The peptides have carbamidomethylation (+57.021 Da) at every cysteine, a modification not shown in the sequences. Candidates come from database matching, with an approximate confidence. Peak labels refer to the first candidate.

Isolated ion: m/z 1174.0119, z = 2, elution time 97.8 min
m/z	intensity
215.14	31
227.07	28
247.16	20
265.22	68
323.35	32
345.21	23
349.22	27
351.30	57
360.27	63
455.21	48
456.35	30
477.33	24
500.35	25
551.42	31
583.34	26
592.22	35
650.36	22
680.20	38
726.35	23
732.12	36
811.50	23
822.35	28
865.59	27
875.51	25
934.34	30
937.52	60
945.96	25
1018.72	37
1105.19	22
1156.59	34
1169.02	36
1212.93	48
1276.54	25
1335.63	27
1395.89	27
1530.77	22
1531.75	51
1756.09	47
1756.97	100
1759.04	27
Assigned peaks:
650.36	y6
822.35	y8
937.52	y9
680.20	y13²⁺
1530.77	y15
1756.09	y17
265.22	b2
477.33	b4
592.22	b5
247.16	b2-H2O
360.27	b3-H2O
Interpretation: YTLVDPQGNFGSMDGDMAAAMR
Certainty: 90%
Not ruled out: n/a
Matched intensity: 30% | Source protein: DNA gyrase subunit A (gyrA, Q9RT53) | Protein's organism: Deinococcus radiodurans | Neutral mass: 2346.009 Da | Order taken from the database: Y1-T2, L3-V4, P6-Q7, G8-N9, F10-M13, G15-D16, M17-R22

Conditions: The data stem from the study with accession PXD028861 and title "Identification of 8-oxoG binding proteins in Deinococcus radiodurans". Sample: Deinococcus radiodurans R1 = ATCC 13939 = DSM 20539. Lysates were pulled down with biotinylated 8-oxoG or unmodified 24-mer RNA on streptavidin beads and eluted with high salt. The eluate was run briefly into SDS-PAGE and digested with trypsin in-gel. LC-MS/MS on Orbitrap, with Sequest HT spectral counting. Sample details: strain: R1 (ATCC 13939); material: whole-cell lysate; genotype: wild type; treatment: 8-oxoG-modified RNA bait; medium: TGY; time: harvested at OD600 0.8; extract: RNA affinity pull-down eluate. Enzyme used for proteolysis: trypsin. Precursors were fragmented using HCD. Fragment m/z values are accurate only to about 0.5.